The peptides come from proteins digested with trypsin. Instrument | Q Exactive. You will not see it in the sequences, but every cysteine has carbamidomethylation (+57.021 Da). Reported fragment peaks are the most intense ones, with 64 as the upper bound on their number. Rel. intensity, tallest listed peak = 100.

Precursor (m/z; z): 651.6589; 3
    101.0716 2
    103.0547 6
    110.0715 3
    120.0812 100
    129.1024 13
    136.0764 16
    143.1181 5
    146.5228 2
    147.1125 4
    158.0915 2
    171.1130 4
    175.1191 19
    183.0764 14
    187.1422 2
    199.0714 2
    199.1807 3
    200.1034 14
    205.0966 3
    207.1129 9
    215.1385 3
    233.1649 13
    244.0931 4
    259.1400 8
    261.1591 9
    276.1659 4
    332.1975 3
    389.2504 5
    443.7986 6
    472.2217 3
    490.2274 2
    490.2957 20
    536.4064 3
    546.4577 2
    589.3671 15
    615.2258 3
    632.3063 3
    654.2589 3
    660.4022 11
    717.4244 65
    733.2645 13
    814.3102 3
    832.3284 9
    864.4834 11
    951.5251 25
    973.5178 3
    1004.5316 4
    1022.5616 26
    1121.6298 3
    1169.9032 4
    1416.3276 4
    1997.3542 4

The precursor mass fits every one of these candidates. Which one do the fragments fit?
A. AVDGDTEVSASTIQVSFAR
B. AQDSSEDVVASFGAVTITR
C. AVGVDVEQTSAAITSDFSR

Candidate B, AQDSSEDVVASFGAVTITR. The matched b and y ions number 2 for A, 14 for B and 2 for C.

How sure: 99%
Fragment annotation:
imm(Q): 101.07
imm(F): 120.08
internal VA-CO: 143.12
y_1-NH3: 158.09
internal VA: 171.11
y_1: 175.12
b_2-NH3: 183.08
internal TI-CO: 187.14
b_2: 200.10
internal FG: 205.10
internal TI: 215.14
internal QD: 244.09
y_2-NH3: 259.14
y_2: 276.17
y_3: 389.25
y_4: 490.30
y_5: 589.37
y_6: 660.40
y_7: 717.42
b_7: 733.26
b_8: 832.33
y_8: 864.48
y_9: 951.53
y_10: 1022.56
y_11: 1121.63